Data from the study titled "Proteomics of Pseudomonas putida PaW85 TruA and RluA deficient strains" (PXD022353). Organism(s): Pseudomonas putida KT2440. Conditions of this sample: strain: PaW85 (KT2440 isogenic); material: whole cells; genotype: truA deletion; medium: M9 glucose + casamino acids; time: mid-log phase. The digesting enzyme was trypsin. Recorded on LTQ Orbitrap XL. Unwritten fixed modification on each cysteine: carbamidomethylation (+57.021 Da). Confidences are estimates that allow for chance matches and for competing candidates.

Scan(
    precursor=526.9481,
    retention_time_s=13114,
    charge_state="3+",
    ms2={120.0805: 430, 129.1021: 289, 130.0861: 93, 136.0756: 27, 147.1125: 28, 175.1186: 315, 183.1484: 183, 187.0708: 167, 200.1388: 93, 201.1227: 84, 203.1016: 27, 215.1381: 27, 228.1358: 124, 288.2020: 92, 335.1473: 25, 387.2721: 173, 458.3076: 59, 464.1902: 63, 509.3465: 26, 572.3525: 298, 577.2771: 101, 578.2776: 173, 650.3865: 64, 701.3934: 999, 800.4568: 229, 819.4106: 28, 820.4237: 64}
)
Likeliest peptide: TTFAMNLVENAVLR
Assignment confidence: 99%
Mods: none
Chemical formula: C69H115N19O21S
Monoisotopic mass: 1577.8236 Da
Matched intensity: 66%
Bonds covered: 8 of 13
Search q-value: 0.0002
Protein match: Replicative DNA helicase (dnaB, Q88DF2)
Position in protein: 229-242
Species: Pseudomonas putida
Measured neutral mass: 1577.822 Da
Labelled peaks:
175.1186  y1+ +R
288.2020  y2+ +L
387.2721  y3+ +V
458.3076  y4+ +A
572.3525  y5+ +N
701.3934  y6+ +E
800.4568  y7+ +V
203.1016  b2+ +TT
200.1388  int(NL-CO)
228.1358  int(NL)
120.0805  imm(F)